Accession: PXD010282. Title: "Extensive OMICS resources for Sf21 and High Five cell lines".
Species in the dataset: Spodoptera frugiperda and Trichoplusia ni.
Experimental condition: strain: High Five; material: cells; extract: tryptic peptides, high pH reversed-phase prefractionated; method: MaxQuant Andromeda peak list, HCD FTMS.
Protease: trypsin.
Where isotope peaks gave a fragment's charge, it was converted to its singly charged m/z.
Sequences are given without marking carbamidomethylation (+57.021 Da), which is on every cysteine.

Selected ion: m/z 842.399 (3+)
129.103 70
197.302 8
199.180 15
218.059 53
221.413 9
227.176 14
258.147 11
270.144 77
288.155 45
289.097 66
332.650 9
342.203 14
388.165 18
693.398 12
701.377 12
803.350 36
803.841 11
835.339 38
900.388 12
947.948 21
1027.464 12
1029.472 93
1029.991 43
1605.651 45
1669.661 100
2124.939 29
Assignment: SSILLDVKPWDDETDM(+15.99)KEMEK
Conf.: speculative, 35%
Runners-up: SSILLDVKPWDDETDMKEM(+15.99)EK [speculative, 20%]
Fragment ions for the leading candidate: 129.103 -> y1-H2O | 258.147 -> y2-H2O | 270.144 -> b3-H2O | 288.155 -> b3 | 342.203 -> int(LLD) | 835.339 -> y13++ | 1669.661 -> y13 | 2124.939 -> y17